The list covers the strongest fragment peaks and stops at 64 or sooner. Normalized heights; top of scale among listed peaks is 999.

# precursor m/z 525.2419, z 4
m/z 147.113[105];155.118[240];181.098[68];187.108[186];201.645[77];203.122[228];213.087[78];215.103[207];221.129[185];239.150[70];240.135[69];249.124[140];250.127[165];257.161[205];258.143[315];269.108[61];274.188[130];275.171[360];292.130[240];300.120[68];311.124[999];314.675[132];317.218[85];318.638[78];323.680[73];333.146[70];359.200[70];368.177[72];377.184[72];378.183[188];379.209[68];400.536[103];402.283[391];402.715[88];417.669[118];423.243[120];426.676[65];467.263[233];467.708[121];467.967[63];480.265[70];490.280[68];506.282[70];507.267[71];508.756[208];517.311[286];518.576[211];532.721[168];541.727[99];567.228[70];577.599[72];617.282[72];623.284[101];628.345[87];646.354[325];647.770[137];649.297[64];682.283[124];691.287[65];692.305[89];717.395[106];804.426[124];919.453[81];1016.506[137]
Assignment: VMHTQC[Carbamidomethyl]HSTPDSAEDVRK
Assignment confidence: almost certain, 99%
Modified residues: carbamidomethylation on C6
Monoisotopic mass: 2096.9368 Da
Bonds covered: 10 of 17
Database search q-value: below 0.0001
Protein's organism: Mus musculus
Precursor neutral mass: 2096.938 Da
Ion assignments:
  147.113 y1
  201.645 y3++
  203.122 a2
  300.120 int PDS
  314.675 y5-H2O++
  323.680 y5++
  359.200 y6++
  368.177 b3
  402.283 y3
  402.715 y7++
  508.756 y9++
  517.311 y4
  532.721 b9-H2O++
  541.727 b9++
  577.599 y15+++
  623.284 y16+++
  628.345 y5-H2O
  646.354 y5
  647.770 b11++
  682.283 b12-H2O++
  691.287 b12++
  717.395 y6
  804.426 y7
  919.453 y8
  1016.506 y9

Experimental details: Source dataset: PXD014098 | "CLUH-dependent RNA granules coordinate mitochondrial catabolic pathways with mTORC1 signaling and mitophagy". The biological material was derived from Mus musculus. Sample conditions: material: primary hepatocytes; genotype: liver-specific Cluh knockout. Cleavage enzyme: trypsin. Instrument: Q Exactive (fragmentation by HCD).